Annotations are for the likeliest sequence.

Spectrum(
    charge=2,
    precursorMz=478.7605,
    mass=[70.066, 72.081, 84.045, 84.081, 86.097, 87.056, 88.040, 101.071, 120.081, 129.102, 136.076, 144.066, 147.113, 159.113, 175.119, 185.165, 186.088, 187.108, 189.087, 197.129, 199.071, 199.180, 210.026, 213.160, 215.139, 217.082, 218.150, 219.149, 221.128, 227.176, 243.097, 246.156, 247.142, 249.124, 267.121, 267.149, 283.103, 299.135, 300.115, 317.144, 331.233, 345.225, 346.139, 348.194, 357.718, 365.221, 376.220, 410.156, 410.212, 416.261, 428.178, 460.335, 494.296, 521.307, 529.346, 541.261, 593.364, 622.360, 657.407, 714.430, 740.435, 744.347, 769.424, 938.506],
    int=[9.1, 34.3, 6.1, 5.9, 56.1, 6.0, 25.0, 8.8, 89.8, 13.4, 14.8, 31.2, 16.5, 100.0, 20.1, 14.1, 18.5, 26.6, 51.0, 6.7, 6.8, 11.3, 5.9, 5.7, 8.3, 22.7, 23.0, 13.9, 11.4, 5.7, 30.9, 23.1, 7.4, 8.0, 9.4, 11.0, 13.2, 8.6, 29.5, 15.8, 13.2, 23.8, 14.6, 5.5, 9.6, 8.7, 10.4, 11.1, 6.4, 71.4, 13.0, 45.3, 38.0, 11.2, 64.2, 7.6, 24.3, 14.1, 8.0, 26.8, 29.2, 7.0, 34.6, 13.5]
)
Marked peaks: {"175.119": "y(1)", "246.156": "y(2)", "345.225": "y(3)", "416.261": "y(4)", "529.346": "y(5)", "657.407": "y(6)", "714.430": "y(7)", "357.718": "y(7)(2+)", "243.097": "b(2)", "300.115": "b(3)", "428.178": "b(4)", "541.261": "b(5)", "72.081": "imm. V", "84.045": "imm. Q-NH3", "86.097": "imm. L/I", "88.040": "imm. D", "101.071": "imm. Q"}
Assignment: [Formyl]-VDGQLAVAR (confidence 90%)
Mods: formylation on the N-terminus; Monoisotopic mass: 955.5087 Da; Backbone bonds with an ion: 7 of 8; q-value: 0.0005; Neutral mass: 955.506 Da; Residues the ladder does not order: V1-D2

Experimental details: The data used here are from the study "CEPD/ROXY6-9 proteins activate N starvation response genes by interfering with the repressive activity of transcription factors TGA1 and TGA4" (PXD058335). The sample was taken from Arabidopsis thaliana. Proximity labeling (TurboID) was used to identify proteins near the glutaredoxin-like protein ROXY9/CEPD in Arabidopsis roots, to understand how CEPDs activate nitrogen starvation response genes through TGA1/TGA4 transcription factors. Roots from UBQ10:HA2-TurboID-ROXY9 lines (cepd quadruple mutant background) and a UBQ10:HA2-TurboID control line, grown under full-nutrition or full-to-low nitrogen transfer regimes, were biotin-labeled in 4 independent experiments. Sample details: strain: Col-0; material: root; treatment: biotin 150 µM, 1 h; extract: streptavidin pull-down of biotinylated proteins. Proteins were digested with trypsin. The mass spectrometer used for acquisition was Q Exactive HF. Note that fragments of known charge are reported as if singly charged.